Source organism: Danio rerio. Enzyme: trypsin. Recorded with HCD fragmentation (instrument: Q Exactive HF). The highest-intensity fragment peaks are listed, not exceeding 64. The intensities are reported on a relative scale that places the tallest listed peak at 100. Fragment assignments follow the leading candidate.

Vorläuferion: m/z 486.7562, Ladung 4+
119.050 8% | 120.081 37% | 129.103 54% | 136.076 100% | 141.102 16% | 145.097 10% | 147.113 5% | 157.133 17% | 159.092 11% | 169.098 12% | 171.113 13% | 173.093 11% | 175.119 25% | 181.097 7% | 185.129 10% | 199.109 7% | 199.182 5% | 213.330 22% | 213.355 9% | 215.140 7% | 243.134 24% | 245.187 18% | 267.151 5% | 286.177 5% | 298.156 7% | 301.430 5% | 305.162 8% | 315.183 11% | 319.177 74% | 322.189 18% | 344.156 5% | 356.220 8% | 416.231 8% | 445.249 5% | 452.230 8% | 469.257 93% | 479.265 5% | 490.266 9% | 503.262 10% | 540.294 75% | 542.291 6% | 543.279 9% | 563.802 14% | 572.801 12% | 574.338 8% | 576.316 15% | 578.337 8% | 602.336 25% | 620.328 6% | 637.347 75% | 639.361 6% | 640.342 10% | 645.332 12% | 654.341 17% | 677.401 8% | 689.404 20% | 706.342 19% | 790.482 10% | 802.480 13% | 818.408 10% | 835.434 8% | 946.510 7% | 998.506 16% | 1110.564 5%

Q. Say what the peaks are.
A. 175.12: y1 +R, 322.19: y2 +F, 469.26: y3 +F, 540.29: y4 +A, 637.35: y5 +P, 319.18: y5^2, 998.51: y8 +PTY, 563.80: y9^2 +K, 315.18: b2 +KW, 416.23: b3 +T, 503.26: b4 +S, 602.34: b5 +V, 818.41: b7 +SE, 946.51: b8 +K, 572.80: b10^2 +PT, 654.34: b11^2 +Y, 305.16: y2-NH3, 452.23: y3-NH3, 620.33: y5-NH3, 298.16: b2-NH3, 645.33: b11-H2O^2, 574.34: a5, 141.10: int. PA-CO, 169.10: int. PA, 171.11: int. PT-CO, 181.10: int. PT-H2O, 199.11: int. PT, 490.27: int. KPTY, 120.08: imm(F), 136.08: imm(Y), 159.09: imm(W)

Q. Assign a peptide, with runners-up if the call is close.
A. KWTSVSEKPTYPAFFR
ID confidence: very high
Other candidates: none close

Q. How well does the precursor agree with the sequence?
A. Calculated m/z 486.7558 implies an error of +0.8 ppm.